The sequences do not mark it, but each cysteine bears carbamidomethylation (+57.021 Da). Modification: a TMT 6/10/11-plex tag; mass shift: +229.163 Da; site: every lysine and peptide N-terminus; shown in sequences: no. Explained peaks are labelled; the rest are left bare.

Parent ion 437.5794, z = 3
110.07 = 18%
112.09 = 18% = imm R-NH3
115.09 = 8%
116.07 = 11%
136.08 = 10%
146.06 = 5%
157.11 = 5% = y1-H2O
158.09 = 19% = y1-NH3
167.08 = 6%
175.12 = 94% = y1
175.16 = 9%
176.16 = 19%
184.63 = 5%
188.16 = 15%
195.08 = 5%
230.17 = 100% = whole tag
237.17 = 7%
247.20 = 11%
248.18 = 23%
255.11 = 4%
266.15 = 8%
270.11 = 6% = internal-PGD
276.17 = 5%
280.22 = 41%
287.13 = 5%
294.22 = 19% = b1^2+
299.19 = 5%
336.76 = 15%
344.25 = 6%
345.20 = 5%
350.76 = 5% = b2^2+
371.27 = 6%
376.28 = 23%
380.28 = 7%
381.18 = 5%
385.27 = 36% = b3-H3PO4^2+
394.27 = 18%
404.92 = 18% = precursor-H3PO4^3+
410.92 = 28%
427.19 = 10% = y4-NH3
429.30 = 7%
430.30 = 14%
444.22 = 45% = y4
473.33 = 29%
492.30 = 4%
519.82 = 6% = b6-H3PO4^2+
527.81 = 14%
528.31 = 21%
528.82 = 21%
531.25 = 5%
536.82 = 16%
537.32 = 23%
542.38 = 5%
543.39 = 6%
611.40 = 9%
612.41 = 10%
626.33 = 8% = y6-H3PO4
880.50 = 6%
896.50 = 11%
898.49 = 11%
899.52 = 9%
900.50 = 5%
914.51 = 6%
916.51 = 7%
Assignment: KLS[Phospho]PGDR
Est. probability: 0.99
Modified residues: phosphorylation on S3
Error: +0.2 ppm
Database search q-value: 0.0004
Protein: Transcription factor HIVEP2 (HIVEP2, P31629)
Residues: 627-633
Species: Homo sapiens
Precursor neutral mass: 1309.716 Da
Stretches of unproven order: P4-D6

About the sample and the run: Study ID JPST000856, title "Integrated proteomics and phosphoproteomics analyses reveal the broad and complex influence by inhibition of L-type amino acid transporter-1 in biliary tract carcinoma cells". The material is from Homo sapiens. Sample conditions: strain: KKU-213; material: biliary tract cancer cells; extract: IMAC phosphopeptide enrichment. The proteins had been digested by trypsin. Data acquired on Q Exactive.